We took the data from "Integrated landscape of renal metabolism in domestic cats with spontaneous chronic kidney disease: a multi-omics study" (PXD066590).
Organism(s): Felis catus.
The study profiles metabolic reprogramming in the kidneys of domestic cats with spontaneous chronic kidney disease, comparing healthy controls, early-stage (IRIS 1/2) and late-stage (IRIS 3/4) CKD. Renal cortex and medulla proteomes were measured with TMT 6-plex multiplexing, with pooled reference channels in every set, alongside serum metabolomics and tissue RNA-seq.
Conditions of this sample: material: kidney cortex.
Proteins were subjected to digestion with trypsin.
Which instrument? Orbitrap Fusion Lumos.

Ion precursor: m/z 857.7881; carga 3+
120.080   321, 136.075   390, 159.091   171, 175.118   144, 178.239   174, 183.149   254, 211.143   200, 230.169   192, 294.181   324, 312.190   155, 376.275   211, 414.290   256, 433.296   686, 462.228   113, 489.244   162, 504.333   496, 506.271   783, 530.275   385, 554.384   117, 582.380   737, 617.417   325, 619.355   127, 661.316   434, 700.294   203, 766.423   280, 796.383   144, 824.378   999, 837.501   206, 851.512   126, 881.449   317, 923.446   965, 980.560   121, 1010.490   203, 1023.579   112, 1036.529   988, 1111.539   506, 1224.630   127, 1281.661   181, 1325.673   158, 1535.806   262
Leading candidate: [TMT6plex]-ALPAPGTWEEYFESFLAGK[TMT6plex]
Match probability: 99%
Other candidates: n/a
Modified residues: a TMT 6/10/11-plex tag on the N-terminus and a TMT 6/10/11-plex tag on K19
Calculated monoisotopic mass: 2570.3463 Da
Precursor mass error: -1.5 ppm
Backbone bonds with an ion: 11 of 18
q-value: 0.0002
Organism: Felis catus
Order not fixed by the main ion series: A1-L2, P3-A4, P5-T7, Y11-F12, S14-F15
Annotation: 120.080 [immonium F], 136.075 [immonium Y], 159.091 [immonium W], 230.169 [intact tag], 376.275 [y1], 414.290 [b2], 433.296 [y2], 504.333 [y3], 554.384 [a4], 582.380 [b4], 617.417 [y4], 700.294 [PGTWEE internal], 837.501 [b7], 851.512 [y6], 980.560 [y7], 1023.579 [b8], 1281.661 [b10]